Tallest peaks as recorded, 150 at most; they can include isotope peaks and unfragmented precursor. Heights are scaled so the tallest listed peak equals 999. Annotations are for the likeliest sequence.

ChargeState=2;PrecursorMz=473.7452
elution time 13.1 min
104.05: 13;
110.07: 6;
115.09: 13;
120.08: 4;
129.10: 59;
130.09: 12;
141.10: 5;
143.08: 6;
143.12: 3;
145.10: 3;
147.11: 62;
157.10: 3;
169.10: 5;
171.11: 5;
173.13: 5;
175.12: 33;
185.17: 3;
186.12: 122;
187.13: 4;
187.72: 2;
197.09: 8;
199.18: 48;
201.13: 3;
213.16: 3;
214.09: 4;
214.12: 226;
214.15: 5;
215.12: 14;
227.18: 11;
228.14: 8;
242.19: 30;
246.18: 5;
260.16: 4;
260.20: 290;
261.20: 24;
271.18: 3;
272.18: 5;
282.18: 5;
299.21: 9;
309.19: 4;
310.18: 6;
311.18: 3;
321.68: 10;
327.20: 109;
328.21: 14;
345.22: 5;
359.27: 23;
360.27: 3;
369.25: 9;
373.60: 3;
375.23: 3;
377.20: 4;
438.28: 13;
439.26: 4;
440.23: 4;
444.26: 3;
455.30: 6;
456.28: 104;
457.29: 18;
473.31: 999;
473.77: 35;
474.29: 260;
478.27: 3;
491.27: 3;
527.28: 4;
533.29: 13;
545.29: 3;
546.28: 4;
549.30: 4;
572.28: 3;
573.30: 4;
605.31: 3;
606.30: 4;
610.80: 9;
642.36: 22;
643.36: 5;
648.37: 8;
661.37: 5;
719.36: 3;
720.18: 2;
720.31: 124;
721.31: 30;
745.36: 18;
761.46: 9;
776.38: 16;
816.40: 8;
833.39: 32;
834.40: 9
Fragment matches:
y1 +R	175.12
y3 +MA	377.20
y5 +GV	533.29
y7 +GE	719.36
y8 +G	776.38
y9 +G	833.39
b2 +LG	171.11
b3 +G	228.14
a2	143.12
M immonium	104.05
y9 13C	834.40
Peptide candidates: {"LGGGEGVMAR": "fairly confident, 90%"}
Modified residues: none; Matched intensity: 5%; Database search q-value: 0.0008; Protein match: Flagellar hook-length control domain protein (DVU_1445, Q72C39); Taxon: Nitratidesulfovibrio vulgaris

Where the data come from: Species listed for the study: Nitratidesulfovibrio vulgaris str. Hildenborough and Methanococcus maripaludis S2. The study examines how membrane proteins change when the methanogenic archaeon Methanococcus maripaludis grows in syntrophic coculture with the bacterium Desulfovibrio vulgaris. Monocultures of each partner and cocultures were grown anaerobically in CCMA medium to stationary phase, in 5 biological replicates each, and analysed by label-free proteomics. Experimental condition: material: whole cells; medium: CCMA medium, anaerobic, 37 °C; time: stationary phase. Proteins were digested with trypsin. Spectra were acquired by HCD fragmentation; the instrument was Orbitrap Exploris 480.